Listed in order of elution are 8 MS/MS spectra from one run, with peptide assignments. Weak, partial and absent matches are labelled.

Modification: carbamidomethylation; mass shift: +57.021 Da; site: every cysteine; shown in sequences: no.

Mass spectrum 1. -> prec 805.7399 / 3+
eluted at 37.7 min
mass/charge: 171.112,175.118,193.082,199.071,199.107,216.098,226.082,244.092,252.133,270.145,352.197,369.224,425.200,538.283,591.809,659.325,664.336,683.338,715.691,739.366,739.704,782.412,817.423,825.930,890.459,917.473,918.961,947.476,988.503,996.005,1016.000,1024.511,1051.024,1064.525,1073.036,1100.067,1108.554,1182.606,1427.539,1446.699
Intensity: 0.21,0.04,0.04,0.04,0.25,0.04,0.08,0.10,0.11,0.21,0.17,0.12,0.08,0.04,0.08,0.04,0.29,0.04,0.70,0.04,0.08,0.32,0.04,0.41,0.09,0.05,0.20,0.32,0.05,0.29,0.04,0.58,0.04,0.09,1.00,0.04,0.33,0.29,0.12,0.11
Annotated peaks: -
Top candidate: unidentified
Measured neutral mass: 2414.198 Da

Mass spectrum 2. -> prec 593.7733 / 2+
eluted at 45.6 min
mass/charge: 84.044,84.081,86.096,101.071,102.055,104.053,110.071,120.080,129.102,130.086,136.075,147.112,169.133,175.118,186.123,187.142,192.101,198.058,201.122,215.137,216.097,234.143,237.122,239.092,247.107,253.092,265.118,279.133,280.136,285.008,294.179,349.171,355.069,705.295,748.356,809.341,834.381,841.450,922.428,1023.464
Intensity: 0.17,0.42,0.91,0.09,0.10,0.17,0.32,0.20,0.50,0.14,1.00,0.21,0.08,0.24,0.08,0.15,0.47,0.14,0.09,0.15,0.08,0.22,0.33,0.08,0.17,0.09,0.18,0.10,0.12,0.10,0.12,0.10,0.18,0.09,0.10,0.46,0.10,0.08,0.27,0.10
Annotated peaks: -
Top candidate: no confident match
Measured neutral mass: 1185.532 Da

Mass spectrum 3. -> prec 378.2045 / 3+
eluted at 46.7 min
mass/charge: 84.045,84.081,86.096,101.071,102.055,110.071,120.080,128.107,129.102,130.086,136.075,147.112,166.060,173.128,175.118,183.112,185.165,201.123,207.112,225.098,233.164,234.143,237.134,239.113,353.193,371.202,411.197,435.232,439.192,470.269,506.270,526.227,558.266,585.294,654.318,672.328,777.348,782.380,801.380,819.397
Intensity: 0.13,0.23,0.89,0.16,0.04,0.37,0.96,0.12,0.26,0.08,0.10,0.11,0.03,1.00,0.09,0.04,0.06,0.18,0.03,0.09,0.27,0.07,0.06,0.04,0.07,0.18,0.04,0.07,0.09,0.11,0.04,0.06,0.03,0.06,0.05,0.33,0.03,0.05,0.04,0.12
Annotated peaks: 147.112: y1 +K | 672.328: y5 | 819.397: y6 +F | 201.123: b2 +VT | 129.102: y1-H2O | 130.086: y1-NH3 | 654.318: y5-H2O | 801.380: y6-H2O | 183.112: b2-H2O | 173.128: a2 | 526.227: FYTN internal | 84.081: imm(K-NH3) | 86.096: imm(L/I) | 120.080: imm(F) | 136.075: imm(Y)
Top candidate: VTIFFYTNK
Confidence: weak
Next best: SIIDEWKNK (very weak)
More than one peptide fits the precursor and some of the fragments.
Measured neutral mass: 1131.592 Da

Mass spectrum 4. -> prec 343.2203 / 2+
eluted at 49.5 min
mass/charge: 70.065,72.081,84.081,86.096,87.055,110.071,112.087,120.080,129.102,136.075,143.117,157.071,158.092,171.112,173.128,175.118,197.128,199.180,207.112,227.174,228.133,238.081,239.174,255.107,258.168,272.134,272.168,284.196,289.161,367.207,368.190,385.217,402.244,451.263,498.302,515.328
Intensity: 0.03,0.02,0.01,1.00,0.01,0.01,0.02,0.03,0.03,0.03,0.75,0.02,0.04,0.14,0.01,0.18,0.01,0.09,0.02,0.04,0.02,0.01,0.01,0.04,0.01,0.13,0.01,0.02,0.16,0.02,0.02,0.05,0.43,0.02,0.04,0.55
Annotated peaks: -
Top candidate: not identified
Measured neutral mass: 684.426 Da

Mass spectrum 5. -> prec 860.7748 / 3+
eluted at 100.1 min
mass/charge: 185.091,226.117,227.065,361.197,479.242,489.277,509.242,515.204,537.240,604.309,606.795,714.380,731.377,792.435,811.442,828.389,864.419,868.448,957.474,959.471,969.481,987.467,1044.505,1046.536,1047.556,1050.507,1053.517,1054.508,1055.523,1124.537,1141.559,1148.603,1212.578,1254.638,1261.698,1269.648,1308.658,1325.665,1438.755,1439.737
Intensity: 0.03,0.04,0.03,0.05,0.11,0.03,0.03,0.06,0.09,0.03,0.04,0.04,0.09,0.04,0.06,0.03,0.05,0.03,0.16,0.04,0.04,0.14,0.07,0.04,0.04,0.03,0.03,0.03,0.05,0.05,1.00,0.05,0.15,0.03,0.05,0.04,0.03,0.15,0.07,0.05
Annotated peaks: -
Top candidate: unknown
Measured neutral mass: 2579.303 Da

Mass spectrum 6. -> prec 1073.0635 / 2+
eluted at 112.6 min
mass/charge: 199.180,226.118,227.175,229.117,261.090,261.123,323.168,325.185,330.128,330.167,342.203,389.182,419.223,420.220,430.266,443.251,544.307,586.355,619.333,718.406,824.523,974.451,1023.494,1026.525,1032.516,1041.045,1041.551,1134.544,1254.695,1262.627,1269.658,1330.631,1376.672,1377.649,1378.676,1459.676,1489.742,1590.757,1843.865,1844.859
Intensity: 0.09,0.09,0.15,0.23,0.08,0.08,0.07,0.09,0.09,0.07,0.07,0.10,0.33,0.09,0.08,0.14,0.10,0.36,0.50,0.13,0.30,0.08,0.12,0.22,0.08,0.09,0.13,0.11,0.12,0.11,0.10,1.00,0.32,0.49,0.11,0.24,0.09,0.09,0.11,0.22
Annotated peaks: -
Top candidate: no reliable match
Measured neutral mass: 2144.112 Da

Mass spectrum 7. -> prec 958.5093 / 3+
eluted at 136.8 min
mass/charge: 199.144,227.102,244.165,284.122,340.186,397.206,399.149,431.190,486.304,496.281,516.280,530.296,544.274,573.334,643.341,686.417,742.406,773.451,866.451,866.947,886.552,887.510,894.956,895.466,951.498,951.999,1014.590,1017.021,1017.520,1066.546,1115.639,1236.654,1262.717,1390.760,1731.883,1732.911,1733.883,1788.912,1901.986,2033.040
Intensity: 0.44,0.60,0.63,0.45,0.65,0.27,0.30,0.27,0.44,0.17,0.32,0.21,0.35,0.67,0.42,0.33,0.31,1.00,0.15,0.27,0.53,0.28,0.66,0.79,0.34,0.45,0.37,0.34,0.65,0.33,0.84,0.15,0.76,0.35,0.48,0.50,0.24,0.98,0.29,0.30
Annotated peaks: -
Top candidate: no confident match
Measured neutral mass: 2872.506 Da

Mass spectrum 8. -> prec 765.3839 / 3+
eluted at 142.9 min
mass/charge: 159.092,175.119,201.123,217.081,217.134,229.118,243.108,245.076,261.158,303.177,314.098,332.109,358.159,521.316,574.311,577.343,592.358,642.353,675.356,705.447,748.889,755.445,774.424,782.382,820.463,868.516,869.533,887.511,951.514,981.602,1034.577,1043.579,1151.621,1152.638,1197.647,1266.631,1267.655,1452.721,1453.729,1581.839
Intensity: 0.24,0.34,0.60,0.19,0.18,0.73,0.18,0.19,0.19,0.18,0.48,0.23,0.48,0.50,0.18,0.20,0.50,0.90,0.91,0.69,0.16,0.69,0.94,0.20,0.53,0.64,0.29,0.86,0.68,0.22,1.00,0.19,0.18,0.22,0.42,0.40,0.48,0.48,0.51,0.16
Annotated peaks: -
Top candidate: unassigned
Measured neutral mass: 2293.130 Da

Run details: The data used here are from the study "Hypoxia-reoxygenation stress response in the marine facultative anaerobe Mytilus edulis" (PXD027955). The sample was sourced from Mytilus edulis. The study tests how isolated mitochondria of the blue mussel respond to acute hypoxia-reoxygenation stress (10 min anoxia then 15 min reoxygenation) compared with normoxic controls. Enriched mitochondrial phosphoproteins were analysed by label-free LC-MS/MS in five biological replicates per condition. The sample: material: digestive gland mitochondria; extract: phosphoprotein enrichment; treatment: hypoxia-reoxygenation (10 min anoxia, 15 min reoxygenation). Protease for the digest: trypsin. The experiment used Q Exactive as its mass spectrometer.